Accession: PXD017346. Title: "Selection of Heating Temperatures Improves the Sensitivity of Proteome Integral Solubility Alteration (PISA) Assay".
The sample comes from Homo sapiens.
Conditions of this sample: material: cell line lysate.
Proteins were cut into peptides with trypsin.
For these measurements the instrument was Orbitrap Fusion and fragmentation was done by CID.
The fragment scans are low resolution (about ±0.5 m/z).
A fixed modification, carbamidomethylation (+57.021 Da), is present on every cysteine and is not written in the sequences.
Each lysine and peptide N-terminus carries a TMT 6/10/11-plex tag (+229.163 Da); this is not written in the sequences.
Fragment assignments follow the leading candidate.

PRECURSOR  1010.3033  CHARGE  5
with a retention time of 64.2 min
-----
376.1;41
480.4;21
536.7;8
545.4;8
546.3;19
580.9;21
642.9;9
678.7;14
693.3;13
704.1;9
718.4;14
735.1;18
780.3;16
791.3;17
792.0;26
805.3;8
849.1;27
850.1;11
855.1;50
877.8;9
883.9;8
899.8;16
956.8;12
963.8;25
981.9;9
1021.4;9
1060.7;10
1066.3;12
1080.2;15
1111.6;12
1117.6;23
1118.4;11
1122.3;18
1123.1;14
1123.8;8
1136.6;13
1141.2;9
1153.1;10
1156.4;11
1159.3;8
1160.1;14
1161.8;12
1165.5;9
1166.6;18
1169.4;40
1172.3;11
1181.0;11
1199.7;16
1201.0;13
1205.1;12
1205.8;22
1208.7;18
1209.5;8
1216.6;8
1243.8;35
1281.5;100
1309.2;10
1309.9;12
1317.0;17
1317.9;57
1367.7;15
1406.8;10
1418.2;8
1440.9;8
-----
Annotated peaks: 376.1 y1; 546.3 y3; 693.3 y4; 780.3 y5; 1208.7 y9; 718.4 y11++; 1243.8 y20++; 1309.2 y21++; 480.4 b5++; 642.9 b8++; 678.7 b9++; 735.1 b10++; 791.3 b11++; 849.1 b12++; 899.8 b13++; 963.8 b14++; 1159.3 b17++; 1216.6 b18++; 1281.5 b19++; 1209.5 y9 iso1
Proposed sequence: TASIKPEVALLDTQDM(ox)ENMSDDDGWEFVNLGDQQSFGIK - leaning / TASIKPEVALLDTQDMENM(ox)SDDDGWEFVNLGDQQSFGIK - doubtful
From protein: Importin-5 (IPO5, O00410)
Organism: Homo sapiens